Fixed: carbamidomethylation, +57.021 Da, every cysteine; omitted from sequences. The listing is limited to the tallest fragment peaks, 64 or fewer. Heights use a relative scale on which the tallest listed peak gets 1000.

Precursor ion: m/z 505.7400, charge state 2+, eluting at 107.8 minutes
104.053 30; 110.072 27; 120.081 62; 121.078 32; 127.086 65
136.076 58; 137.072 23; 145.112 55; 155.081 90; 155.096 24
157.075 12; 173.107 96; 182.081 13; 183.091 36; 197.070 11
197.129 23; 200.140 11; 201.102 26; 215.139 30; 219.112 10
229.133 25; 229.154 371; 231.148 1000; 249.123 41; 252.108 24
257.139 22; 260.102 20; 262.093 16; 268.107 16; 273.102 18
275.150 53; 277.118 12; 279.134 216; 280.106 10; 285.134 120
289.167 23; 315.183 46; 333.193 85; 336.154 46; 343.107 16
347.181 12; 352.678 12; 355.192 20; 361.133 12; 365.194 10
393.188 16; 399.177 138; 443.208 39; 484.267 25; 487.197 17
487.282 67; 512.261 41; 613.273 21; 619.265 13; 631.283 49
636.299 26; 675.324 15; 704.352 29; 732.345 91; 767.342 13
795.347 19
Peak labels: y1 +Y (182.081); y2 +P (279.134); y3 +G (336.154); b2 +FH (285.134); b3 +N (399.177); b4 +I (512.261); b5 +Y (675.324); b6 +G (732.345); a2 (257.139); a4 (484.267); a6 (704.352); int. HNI (365.194); imm. H (110.072); imm. F (120.081); imm. Y (136.076)
Leading candidate: FHNIYGPY
Confidence: secure, 99%
Modified residues: none
Molecular formula: C50H63N11O12
Mass error: -0.3 ppm
Intensity explained: 25%
Bond coverage: 6 of 7
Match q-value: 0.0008
Measured neutral mass: 1009.465 Da
Specificity: one end was not made by the enzyme

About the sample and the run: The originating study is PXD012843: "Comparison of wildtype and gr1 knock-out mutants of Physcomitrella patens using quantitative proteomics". The material is from Physcomitrium patens. Conditions of this sample: material: protonema; treatment: low light; mixed genotypes: wild type background (plastid roGFP2 sensor line) and gr1 knockout. Digest: trypsin. How were the spectra acquired? On Q Exactive, using HCD.